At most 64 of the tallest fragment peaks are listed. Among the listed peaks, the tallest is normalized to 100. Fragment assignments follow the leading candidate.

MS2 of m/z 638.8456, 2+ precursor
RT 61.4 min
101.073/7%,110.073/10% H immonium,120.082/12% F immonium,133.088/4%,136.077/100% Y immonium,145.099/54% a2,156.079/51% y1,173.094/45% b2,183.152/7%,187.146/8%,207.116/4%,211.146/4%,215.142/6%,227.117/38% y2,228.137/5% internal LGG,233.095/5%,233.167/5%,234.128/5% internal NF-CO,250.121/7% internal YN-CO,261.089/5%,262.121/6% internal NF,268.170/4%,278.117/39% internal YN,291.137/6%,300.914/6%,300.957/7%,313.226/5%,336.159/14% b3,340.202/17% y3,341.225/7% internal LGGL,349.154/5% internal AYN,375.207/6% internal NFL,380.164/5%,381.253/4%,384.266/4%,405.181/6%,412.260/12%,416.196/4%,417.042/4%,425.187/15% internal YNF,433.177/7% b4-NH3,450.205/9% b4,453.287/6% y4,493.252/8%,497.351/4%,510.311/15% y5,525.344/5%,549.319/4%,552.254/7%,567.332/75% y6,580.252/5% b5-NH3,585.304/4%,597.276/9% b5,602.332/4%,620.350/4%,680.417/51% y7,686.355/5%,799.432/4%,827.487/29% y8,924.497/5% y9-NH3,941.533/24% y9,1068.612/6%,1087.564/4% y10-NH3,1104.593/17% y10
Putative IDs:
1) TAYNFLGGLLAH, 99%
Elemental formula: C60H89N15O16
Theoretical neutral mass: 1275.6612 Da
Precursor mass error: +12.1 ppm
Matched intensity: 80%
Backbone bonds with an ion: 10 of 11
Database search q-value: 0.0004
Neutral mass: 1275.677 Da
Termini: one end was not made by the enzyme
Order not shown by the fragments: T1-A2

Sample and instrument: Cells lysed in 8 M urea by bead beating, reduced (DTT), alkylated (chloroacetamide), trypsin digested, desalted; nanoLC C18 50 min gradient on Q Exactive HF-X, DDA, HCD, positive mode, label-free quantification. Experimental condition: material: bacterial cells; medium: meat simulation medium; time: exponential growth phase. Digestion of the proteins employed trypsin. How were the spectra acquired? On Q Exactive HF-X, using HCD.